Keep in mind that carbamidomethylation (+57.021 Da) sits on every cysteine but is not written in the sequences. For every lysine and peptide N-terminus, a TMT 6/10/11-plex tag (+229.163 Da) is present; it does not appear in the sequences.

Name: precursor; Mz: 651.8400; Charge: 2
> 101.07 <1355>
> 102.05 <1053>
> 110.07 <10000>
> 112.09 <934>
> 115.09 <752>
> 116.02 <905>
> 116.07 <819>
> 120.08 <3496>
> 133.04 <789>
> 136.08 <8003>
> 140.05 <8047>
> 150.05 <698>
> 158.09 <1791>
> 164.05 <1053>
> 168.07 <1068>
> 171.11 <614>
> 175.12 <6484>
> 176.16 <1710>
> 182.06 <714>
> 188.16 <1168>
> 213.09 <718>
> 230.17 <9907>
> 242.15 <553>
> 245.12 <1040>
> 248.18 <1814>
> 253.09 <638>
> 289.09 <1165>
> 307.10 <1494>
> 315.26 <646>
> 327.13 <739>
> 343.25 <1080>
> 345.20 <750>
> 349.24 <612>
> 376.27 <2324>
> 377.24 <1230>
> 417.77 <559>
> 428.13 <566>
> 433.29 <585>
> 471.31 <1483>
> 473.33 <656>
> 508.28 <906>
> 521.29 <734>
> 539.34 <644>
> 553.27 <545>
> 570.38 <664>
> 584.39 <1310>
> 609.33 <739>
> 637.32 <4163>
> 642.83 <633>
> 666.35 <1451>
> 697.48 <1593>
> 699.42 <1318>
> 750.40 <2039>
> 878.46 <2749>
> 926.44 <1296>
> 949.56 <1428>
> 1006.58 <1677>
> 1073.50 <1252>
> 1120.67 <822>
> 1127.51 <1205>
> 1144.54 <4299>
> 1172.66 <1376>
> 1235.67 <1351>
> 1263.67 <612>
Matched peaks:
tag ion	230.17
Y immonium	136.08
y1	175.12
b3	637.32
F immonium	120.08
b5	878.46
b4	750.40
y1-NH3	158.09
y5	666.35
Q immonium	101.07
y7	926.44
b1	377.24
E immonium	102.05
y2-NH3	245.12
R-NH3 immonium	112.09
b2	508.28
p-H2O^2	642.83
a1	349.24
y4	553.27
Sequence: FMEIQYSR
Posterior probability: 0.99
Other contenders: none
Formula: C56[13C]4H92N13[15N]O16S
Calculated monoisotopic mass: 1301.6641 Da
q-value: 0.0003
Protein match: Myosin motor domain-containing protein (NEMVEDRAFT_v1g123977, A7SMP8)
Species: Nematostella vectensis
Observed mass: 1301.665 Da
Order not shown by the fragments: Y6-S7

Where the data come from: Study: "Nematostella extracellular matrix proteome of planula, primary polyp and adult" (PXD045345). Derived from Nematostella vectensis. Experimental condition: material: decellularized mesoglea (extracellular matrix). The peptides come from proteins digested with trypsin. Mass spectrometer used: Q Exactive.